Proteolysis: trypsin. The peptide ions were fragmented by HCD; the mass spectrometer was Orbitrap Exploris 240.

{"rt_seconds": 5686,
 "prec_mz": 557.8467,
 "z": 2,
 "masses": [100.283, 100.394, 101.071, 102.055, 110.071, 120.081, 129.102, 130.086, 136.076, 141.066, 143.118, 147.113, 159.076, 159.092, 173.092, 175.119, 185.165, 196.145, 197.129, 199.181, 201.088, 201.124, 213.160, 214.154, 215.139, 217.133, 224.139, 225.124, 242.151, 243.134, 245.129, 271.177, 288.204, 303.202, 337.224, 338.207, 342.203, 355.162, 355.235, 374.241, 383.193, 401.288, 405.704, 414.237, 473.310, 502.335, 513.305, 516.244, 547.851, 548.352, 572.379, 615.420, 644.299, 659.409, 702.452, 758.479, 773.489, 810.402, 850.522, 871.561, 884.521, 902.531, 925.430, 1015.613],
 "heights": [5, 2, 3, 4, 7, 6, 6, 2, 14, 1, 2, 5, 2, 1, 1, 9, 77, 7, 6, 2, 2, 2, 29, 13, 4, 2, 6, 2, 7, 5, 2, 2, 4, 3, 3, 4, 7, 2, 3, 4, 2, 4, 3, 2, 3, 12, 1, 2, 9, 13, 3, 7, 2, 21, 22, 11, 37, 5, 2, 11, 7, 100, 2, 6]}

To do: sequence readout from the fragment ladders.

With a charge of 2+, the precursor at m/z 557.8467 amounts to 1113.679 Da as a neutral molecule.

Reading from the C-terminal end, the y series starts at water plus a proton (19.018):
y1 175.119: +156.101 = R
y2 288.204: +113.085 = L/I
y3 401.288: +113.084 = L/I
y4 502.335: +101.047 = T
y5 615.420: +113.085 = L/I
y6 702.452: +87.032 = S
y7 773.489: +71.037 = A
y8 902.531: +129.042 = E
y9 1015.613: +113.082 = L/I
The gap from the last y ion to the whole peptide (MH+) is 99.07, which corresponds to V

The b ions, taken from the N-terminus, build up from a proton (1.007):
b2 213.160: +212.153 = a gap consistent with L/I + V
b3 342.203: +129.043 = E

Match: VIEASLTLIR, calculated mass 1113.676 Da. The ladders do not distinguish L from I.

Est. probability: 0.99
Peak labels: 175.119 [y1] | 288.204 [y2] | 401.288 [y3] | 502.335 [y4] | 615.420 [y5] | 702.452 [y6] | 773.489 [y7] | 902.531 [y8] | 1015.613 [y9] | 213.160 [b2] | 342.203 [b3] | 271.177 [y2-NH3] | 884.521 [y8-H2O] | 185.165 [a2] | 141.066 [internal AS-H2O] | 159.076 [internal AS] | 173.092 [internal EA-CO] | 197.129 [internal LT-H2O] | 201.088 [internal EA] | 201.124 [internal SL] | 215.139 [internal LT] | 225.124 [internal IE-H2O] | 243.134 [internal IE] | 102.055 [imm E]